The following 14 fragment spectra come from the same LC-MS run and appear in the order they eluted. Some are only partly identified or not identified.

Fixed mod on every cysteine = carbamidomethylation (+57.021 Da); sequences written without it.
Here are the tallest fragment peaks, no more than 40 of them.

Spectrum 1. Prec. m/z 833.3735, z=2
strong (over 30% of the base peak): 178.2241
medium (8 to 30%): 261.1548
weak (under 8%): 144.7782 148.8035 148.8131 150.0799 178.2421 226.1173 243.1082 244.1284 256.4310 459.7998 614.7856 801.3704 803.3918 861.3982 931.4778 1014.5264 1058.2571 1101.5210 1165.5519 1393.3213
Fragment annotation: 261.1548 (y2) | 803.3918 (y7) | 931.4778 (y8) | 1165.5519 (y10) | 243.1082 (b3) | 244.1284 (y2-17) | 801.3704 (p-64(2+))
Hits:
#1 AGNEESM(ox)KGENLENK	90%
Backbone bonds with an ion: 5 of 14

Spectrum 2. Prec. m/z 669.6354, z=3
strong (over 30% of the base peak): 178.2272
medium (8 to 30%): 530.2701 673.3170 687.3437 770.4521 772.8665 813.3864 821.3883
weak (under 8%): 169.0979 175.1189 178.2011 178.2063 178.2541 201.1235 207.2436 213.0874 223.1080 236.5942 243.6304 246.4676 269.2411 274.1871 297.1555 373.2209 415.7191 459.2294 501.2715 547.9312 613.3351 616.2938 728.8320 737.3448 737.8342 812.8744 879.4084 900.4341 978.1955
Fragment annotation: 175.1189 (y1) | 415.7191 (y8(2+)) | 459.2294 (y9(2+)) | 530.2701 (y11(2+)) | 616.2938 (y13(2+)) | 673.3170 (y14(2+)) | 737.3448 (y15(2+)) | 772.8665 (y16(2+)) | 821.3883 (y17(2+)) | 547.9312 (y17(3+)) | 813.3864 (y8-17) | 900.4341 (y9-17) | 728.8320 (y15-17(2+)) | 812.8744 (y17-17(2+)) | 223.1080 (a2) | 297.1555 (int(PAQ))
Hits:
#1 YSDPAQNGDAASPGSGSNRR	90%
Backbone bonds with an ion: 9 of 19

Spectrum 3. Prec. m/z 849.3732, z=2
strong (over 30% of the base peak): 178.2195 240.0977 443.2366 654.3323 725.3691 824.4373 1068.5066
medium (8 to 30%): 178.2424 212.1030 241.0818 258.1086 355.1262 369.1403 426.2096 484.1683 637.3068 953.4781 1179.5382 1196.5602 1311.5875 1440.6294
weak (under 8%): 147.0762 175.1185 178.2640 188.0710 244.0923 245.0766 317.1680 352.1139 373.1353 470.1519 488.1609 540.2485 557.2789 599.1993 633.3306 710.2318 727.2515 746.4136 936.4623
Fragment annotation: 175.1185 (y1) | 443.2366 (y4) | 557.2789 (y5) | 654.3323 (y6) | 725.3691 (y7) | 824.4373 (y8) | 953.4781 (y9) | 1068.5066 (y10) | 1196.5602 (y11) | 1311.5875 (y12) | 1440.6294 (y13) | 258.1086 (b2) | 426.2096 (y4-17) | 540.2485 (y5-17) | 637.3068 (y6-17) | 1179.5382 (y11-17) | 240.0977 (b2-18) | 241.0818 (b2-17) | 369.1403 (b3-18) | 484.1683 (b4-18) | 727.2515 (b6-18) | 212.1030 (int(PN)) | 244.0923 (int(DQ)) | 245.0766 (int(ED)) | 355.1262 (int(QED-18)) | 373.1353 (int(QED)) | 488.1609 (int(EDQD))
Hits:
#1 EQEDQDEVAPNPGNR	99%
Backbone bonds with an ion: 11 of 14

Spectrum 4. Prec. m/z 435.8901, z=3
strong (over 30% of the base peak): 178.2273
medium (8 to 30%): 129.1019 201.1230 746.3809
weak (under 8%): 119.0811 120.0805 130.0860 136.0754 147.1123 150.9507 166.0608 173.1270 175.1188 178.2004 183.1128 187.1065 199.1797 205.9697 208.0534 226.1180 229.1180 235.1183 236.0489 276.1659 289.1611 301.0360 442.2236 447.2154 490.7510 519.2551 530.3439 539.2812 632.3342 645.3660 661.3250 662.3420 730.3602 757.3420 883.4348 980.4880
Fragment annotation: 175.1188 (y1) | 289.1611 (y2) | 519.2551 (y4) | 632.3342 (y5) | 746.3809 (y6) | 883.4348 (y7) | 442.2236 (y7(2+)) | 980.4880 (y8) | 490.7510 (y8(2+)) | 539.2812 (y9(2+)) | 229.1180 (b2) | 201.1230 (a2)
Hits:
#1 VEPPHNLTENR	99%
Backbone bonds with an ion: 8 of 10

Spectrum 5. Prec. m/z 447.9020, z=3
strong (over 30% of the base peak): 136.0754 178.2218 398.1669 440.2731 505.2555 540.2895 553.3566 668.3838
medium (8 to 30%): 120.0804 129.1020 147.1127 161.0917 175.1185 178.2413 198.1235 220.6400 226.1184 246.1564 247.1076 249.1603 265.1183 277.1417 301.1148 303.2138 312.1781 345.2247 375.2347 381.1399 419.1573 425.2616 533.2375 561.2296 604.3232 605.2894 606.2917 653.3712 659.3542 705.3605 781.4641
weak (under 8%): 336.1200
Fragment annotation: 147.1127 (y1) | 303.2138 (y2) | 440.2731 (y3) | 220.6400 (y3(2+)) | 553.3566 (y4) | 668.3838 (y5) | 781.4641 (y6) | 226.1184 (b2) | 398.1669 (b4) | 561.2296 (b5) | 129.1020 (y1-18) | 381.1399 (b4-17) | 198.1235 (a2) | 533.2375 (a5) | 301.1148 (int(QGD)) | 336.1200 (int(GDY)) | 136.0754 (imm. Y)
Hits:
#1 PQGDYIDLHRK	99%
Backbone bonds with an ion: 8 of 10

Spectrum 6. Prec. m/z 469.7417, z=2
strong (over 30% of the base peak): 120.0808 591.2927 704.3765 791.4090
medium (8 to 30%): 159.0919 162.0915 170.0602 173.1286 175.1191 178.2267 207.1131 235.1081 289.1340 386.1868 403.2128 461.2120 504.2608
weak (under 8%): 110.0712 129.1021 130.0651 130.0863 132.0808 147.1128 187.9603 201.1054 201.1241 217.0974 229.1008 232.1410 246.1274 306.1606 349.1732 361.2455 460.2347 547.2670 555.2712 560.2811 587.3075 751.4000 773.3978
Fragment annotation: 175.1191 (y1) | 306.1606 (y2) | 403.2128 (y3) | 504.2608 (y4) | 591.2927 (y5) | 704.3765 (y6) | 791.4090 (y7) | 235.1081 (b2) | 289.1340 (y2-17) | 386.1868 (y3-17) | 773.3978 (y7-18) | 217.0974 (b2-18) | 207.1131 (a2) | 173.1286 (int(SL-28)) | 201.1054 (int(PM-28)) | 201.1241 (int(SL)) | 229.1008 (int(PM)) | 120.0808 (imm. F)
Hits:
#1 FSLSTPMR	99%
Backbone bonds with an ion: 7 of 7

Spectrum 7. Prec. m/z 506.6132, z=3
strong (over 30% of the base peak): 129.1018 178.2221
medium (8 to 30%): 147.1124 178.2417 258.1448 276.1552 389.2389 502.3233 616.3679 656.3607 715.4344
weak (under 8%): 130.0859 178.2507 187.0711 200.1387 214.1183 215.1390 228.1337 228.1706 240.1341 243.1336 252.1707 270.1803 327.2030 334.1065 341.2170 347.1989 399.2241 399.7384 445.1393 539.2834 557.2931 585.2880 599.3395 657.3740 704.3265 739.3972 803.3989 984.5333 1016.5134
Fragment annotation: 147.1124 (y1) | 276.1552 (y2) | 389.2389 (y3) | 502.3233 (y4) | 616.3679 (y5) | 715.4344 (y6) | 228.1706 (b2) | 656.3607 (b6) | 803.3989 (b7) | 1016.5134 (b9) | 129.1018 (y1-18) | 130.0859 (y1-17) | 258.1448 (y2-18) | 599.3395 (y5-17) | 984.5333 (y9-64) | 739.3972 (b7-64) | 327.2030 (int(VNL)) | 334.1065 (int(GEM(ox))) | 341.2170 (int(NLL))
Hits:
#1 VKLEGEM(ox)VNLLEK	99%
Backbone bonds with an ion: 8 of 12

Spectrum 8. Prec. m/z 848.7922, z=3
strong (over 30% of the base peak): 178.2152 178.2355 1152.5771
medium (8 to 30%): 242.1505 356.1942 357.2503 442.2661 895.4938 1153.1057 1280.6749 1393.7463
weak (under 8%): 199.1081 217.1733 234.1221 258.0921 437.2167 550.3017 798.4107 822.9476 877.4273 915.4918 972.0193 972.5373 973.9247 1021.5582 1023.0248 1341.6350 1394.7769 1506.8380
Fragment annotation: 357.2503 (y3) | 895.4938 (y8) | 1152.5771 (y10) | 1280.6749 (y11) | 1393.7463 (y12) | 1506.8380 (y13) | 915.4918 (y16(2+)) | 972.0193 (y17(2+)) | 1021.5582 (y18(2+)) | 242.1505 (b2) | 356.1942 (b3) | 437.2167 (int(LGEH))
Hits:
#1 LQNFVLGEHILKPCPENPTPIK	99%
Backbone bonds with an ion: 11 of 21

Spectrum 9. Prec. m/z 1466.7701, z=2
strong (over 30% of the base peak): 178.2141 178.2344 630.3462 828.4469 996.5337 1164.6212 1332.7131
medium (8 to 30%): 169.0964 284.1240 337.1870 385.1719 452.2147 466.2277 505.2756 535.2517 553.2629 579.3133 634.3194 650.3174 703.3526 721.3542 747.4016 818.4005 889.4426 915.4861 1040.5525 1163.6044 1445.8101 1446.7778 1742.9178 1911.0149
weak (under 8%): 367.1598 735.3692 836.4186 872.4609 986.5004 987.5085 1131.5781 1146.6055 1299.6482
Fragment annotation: 630.3462 (y6) | 828.4469 (y8) | 996.5337 (y10) | 1164.6212 (y12) | 1332.7131 (y14) | 1445.8101 (y15) | 1742.9178 (y18) | 1911.0149 (y20) | 1146.6055 (y12-18) | 735.3692 (b8-18) | 836.4186 (b9-18) | 169.0964 (int(PA)) | 284.1240 (int(PAD)) | 337.1870 (int(PAPA)) | 385.1719 (int(PADT)) | 452.2147 (int(PAPAD)) | 466.2277 (int(PAPAE)) | 505.2756 (int(PAPAPA)) | 553.2629 (int(PAPADT)) | 579.3133 (int(PAPAEI))
Hits:
#1 VTTPAPADTPAPAPAEIPAPAPAPTPADVTK	90%
Backbone bonds with an ion: 8 of 30

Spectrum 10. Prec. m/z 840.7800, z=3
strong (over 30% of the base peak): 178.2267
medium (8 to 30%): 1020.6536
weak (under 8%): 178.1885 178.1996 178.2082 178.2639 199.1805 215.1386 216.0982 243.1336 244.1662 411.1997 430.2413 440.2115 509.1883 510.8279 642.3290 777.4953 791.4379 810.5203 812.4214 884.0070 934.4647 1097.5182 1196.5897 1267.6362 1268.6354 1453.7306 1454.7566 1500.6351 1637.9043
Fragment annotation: 244.1662 (y2) | 810.5203 (y7) | 1020.6536 (y9) | 510.8279 (y9(2+)) | 1637.9043 (y15) | 411.1997 (b3)
Hits:
#1 (pyro)-QWIESQKPDSGFNPLSLRPLPK	60%

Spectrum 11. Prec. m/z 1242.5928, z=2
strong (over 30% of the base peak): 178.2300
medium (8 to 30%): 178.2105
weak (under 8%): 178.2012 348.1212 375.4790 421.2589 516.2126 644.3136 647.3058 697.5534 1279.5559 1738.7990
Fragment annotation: 644.3136 (y5) | 1738.7990 (y14) | 348.1212 (b3) | 647.3058 (b6)
Hits:
#1 SMELSVVPYTVYENEVCSIHK	60%

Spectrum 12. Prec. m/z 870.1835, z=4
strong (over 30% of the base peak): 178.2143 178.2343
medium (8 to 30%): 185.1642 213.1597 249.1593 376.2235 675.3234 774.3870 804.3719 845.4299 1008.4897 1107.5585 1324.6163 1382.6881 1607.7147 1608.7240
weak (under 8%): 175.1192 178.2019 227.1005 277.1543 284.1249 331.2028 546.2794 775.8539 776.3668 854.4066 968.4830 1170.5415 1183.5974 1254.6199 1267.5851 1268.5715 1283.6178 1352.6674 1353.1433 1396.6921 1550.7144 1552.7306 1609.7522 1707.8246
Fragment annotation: 175.1192 (y1) | 546.2794 (y4) | 675.3234 (y5) | 774.3870 (y6) | 845.4299 (y7) | 1008.4897 (y8) | 1107.5585 (y9) | 1267.5851 (y10) | 1324.6163 (y11) | 1550.7144 (y13) | 775.8539 (y13(2+)) | 1607.7147 (y14) | 804.3719 (y14(2+)) | 213.1597 (b2) | 376.2235 (b3) | 1352.6674 (b27(2+)) | 185.1642 (a2) | 284.1249 (int(GPE)) | 1608.7240 (y14 iso1)
Hits:
#1 VLYLGAASGTTVSHVSDLVGPEGCVYAVEFSHR	90%
Backbone bonds with an ion: 13 of 32

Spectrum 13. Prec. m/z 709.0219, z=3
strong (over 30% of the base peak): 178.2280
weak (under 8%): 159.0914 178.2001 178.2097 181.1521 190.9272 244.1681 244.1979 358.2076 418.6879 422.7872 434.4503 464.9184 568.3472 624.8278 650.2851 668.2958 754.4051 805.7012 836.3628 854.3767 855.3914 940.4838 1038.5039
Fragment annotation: 244.1681 (y2) | 358.2076 (y3) | 568.3472 (y5) | 754.4051 (y7) | 940.4838 (y8) | 668.2958 (b6) | 854.3767 (b7) | 1038.5039 (b9) | 650.2851 (b6-18) | 836.3628 (b7-18) | 418.6879 (b7-18(2+)) | 159.0914 (imm. W)
Hits:
#1 HDNTVTWLAFWADPINPK	90%
Backbone bonds with an ion: 8 of 17

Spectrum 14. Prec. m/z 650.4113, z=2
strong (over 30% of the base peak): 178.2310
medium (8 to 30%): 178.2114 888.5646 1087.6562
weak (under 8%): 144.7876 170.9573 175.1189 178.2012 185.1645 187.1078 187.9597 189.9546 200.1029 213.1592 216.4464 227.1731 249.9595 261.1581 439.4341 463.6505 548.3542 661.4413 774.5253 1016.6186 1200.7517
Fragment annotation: 175.1189 (y1) | 548.3542 (y4) | 661.4413 (y5) | 774.5253 (y6) | 888.5646 (y7) | 1016.6186 (y8) | 1087.6562 (y9) | 1200.7517 (y10) | 213.1592 (b2) | 185.1645 (a2)
Hits:
#1 VLAQNLLFLLR	99%
Backbone bonds with an ion: 8 of 10

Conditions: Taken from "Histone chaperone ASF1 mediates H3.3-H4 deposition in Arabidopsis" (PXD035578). The biological source of the sample is Arabidopsis thaliana. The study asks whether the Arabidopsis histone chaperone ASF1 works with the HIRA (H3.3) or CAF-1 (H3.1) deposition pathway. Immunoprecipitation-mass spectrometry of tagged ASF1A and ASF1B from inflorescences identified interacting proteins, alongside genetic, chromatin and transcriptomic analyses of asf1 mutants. Conditions of this sample: strain: Col-0; method: IP-MS, 140 min gradient, Orbitrap. The digest was prepared with trypsin. Peptide fragmentation: HCD.